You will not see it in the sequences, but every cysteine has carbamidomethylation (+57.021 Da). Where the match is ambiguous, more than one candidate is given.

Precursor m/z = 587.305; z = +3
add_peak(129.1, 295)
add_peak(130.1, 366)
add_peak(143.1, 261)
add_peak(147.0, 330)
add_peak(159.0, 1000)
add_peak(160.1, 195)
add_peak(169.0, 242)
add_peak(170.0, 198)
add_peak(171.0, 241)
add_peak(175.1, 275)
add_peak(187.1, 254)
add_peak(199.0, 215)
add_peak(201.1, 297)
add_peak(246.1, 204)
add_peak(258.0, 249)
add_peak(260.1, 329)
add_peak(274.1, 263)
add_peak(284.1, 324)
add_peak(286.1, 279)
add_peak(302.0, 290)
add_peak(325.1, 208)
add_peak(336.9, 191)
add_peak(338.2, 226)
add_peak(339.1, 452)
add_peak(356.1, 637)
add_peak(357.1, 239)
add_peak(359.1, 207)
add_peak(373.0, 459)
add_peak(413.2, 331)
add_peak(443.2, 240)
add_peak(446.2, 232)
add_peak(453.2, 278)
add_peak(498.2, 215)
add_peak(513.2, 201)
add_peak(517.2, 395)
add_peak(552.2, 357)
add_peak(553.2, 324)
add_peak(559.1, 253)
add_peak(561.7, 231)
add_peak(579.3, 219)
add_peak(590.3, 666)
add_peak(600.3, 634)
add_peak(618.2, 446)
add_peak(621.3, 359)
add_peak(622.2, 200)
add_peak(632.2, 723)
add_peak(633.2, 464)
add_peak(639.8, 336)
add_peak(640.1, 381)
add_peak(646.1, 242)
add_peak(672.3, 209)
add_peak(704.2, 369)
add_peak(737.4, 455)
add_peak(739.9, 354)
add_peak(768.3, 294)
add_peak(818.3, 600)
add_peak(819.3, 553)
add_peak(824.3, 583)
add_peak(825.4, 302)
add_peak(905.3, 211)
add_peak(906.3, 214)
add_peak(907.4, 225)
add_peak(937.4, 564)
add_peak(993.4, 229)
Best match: KVQPVSESSWDAWIK
Probability: 99%
Modifications: none | Chemical formula: C81H122N20O24 | Bonds covered: 11 of 14 | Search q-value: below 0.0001 | Protein: Peptidase M61 (Tery_1038, Q117B4) | Position in protein: 363-377
What each peak is: 147.0 = y1, 159.0 = immonium W, 260.1 = y2, 338.2 = b3-H2O, 339.1 = b3-NH3, 356.1 = b3, 446.2 = y3, 453.2 = b4 or y7++, 517.2 = y4, 552.2 = b5, 561.7 = y9++, 621.3 = b6-H2O, 632.2 = y5, 768.3 = b7, 818.3 = y6, 905.3 = y7

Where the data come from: The sample was taken from Trichodesmium erythraeum IMS101. Experimental condition: strain: IMS101. The proteins were cleaved with trypsin. Which instrument? Orbitrap Fusion. The fragment scans are low resolution (about ±0.5 m/z).